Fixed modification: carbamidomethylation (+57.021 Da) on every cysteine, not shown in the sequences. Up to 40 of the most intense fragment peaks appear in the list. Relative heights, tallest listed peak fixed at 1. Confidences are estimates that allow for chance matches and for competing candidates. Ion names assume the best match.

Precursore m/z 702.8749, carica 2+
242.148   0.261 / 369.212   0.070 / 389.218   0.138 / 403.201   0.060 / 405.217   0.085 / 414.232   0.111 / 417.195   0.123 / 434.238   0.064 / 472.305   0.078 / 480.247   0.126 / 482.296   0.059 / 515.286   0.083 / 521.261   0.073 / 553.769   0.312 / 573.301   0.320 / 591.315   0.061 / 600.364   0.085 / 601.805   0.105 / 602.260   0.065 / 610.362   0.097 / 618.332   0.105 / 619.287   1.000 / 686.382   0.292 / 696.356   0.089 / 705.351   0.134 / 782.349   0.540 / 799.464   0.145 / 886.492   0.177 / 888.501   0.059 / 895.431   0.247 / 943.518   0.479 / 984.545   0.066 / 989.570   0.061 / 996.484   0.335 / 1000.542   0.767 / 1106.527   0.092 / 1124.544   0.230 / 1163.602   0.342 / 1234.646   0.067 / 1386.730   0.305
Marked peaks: [(417.195, "y4"), (573.301, "y5"), (686.382, "y6"), (799.464, "y7"), (886.492, "y8"), (943.518, "y9"), (1000.542, "y10"), (1163.602, "y11"), (1234.646, "y12"), (242.148, "b3"), (405.217, "b4")]
Leading candidate: GLAYGGSLIRPEAT [0.99]
Formula: C62H101N17O20
Monoisotopic mass: 1403.7409 Da
Precursor mass error: -4.0 ppm
Intensity explained: 39%
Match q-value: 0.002
Measured neutral mass: 1403.735 Da
Residues whose order the peaks leave open: G1-L2, P11-T14

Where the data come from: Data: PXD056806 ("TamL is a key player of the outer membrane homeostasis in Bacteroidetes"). The sample material stems from Flavobacterium johnsoniae. Conditions of this sample: medium: CYE medium. Cleaved with trypsin. Analysis was carried out on timsTOF Pro.